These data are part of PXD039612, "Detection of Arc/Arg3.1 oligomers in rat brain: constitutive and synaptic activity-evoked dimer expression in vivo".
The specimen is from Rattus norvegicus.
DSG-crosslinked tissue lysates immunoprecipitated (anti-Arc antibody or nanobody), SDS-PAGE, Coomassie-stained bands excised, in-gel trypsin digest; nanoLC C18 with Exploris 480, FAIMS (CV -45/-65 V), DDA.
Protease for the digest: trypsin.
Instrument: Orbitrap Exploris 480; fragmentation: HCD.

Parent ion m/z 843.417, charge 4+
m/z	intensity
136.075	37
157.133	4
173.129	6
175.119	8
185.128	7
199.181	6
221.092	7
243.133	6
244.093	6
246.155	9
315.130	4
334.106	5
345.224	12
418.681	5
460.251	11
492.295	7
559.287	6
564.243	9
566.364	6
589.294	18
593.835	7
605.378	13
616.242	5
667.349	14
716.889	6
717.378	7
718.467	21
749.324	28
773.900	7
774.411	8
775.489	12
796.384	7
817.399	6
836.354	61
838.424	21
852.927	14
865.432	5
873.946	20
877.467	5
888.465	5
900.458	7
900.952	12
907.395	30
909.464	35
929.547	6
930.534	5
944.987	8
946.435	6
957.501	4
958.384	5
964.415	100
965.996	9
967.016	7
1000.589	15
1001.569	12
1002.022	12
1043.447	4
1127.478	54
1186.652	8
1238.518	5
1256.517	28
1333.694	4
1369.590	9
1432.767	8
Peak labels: 175.119 [y1 +R] | 246.155 [y2 +A] | 345.224 [y3 +V] | 460.251 [y4 +D] | 589.294 [y5 +E] | 749.324 [y6 +C[Carbamidomethyl]] | 836.354 [y7 +S] | 418.681 [y7++] | 907.395 [y8 +A] | 964.415 [y9 +G] | 1127.478 [y10 +Y] | 564.243 [y10++] | 1256.517 [y11 +E] | 1369.590 [y12 +L] | 492.295 [b5] | 605.378 [b6 +I] | 718.467 [b7 +L] | 775.489 [b8 +G] | 929.547 [b10 +PG] | 1000.589 [b11 +A] | 1186.652 [b13 +GE] | 593.835 [b13++] | 1333.694 [b14 +M[Oxidation]] | 667.349 [b14++] | 1432.767 [b15 +V] | 716.889 [b15++] | 773.900 [b16++ +N] | 838.424 [b17++ +E] | 873.946 [b18++ +A] | 909.464 [b19++ +A] | 965.996 [b20++ +L] | 1238.518 [y11-H2O] | 865.432 [b18-NH3++] | 900.458 [b19-H2O++] | 900.952 [b19-NH3++] | 957.501 [b20-NH3++] | 199.181 [a2] | 157.133 [internal AL-CO] | 185.128 [internal AL] | 221.092 [internal YG] | 243.133 [internal LE] | 244.093 [internal NE] | 315.130 [internal NEA] | 334.106 [internal GEM[Oxidation]] | 136.075 [immonium Y]
Match: ILGAHILGPGAGEM[Oxidation]VNEAALALEYGASC[Carbamidomethyl]EDVAR
How sure: 99%
Mods: oxidation on M14 and carbamidomethylation on C28
Elemental formula: C144H232N40O49S2
Explained intensity: 84%
From protein: Dihydrolipoyl dehydrogenase, mitochondrial (Dld, Q6P6R2)
Protein's organism: Rattus norvegicus
Precursor neutral mass: 3369.639 Da
Order not shown by the fragments: I1-H5, P9-G10, G12-E13